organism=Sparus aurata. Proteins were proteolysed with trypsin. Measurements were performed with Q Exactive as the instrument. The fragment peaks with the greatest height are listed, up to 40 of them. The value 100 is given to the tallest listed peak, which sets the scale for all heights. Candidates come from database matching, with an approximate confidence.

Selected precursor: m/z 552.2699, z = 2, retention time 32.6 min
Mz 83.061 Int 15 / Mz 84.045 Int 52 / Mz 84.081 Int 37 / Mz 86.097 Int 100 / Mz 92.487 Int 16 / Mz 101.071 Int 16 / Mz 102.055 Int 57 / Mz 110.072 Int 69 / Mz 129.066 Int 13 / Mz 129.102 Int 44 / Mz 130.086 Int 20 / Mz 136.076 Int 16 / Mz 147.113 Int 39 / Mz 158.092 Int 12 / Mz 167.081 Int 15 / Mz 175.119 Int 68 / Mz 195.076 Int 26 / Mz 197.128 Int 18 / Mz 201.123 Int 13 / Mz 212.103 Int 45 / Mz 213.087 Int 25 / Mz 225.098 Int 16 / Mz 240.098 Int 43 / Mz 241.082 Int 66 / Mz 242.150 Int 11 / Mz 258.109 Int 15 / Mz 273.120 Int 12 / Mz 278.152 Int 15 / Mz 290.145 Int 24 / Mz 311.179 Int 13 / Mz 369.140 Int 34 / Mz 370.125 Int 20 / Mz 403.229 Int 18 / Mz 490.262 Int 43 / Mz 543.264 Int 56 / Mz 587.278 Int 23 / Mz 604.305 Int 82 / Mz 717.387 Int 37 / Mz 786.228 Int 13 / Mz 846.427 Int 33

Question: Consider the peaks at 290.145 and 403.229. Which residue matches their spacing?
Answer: The residue matching the gap of 113.084 is leucine or isoleucine (L/I), residue mass 113.084.

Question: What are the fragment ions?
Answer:
ion	m/z
y1+ +R	175.119
y2+ +D	290.145
y3+ +L	403.229
y4+ +S	490.262
y5+ +N	604.305
y6+ +L	717.387
y7+ +E	846.427
b2+ +QE	258.109
y1-NH3+	158.092
y2-NH3+	273.120
y5-NH3+	587.278
b2-H2O+	240.098
b2-NH3+	241.082
b3-H2O+	369.140
b3-NH3+	370.125
a1+	101.071
precursor-H2O++	543.264
int. SL	201.123
Imm-E-H2O	84.045
Imm-L/I	86.097
Imm-E	102.055

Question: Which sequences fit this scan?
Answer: {"QEELNSLDR": "high"}

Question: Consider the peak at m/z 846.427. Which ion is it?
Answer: For m/z 846.427, the assignment is y7+: the last 7 residues (ELNSLDR), charge 1+.

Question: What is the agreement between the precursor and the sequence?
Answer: Theoretical m/z 552.2700; mass error -0.2 ppm.

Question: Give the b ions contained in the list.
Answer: b2.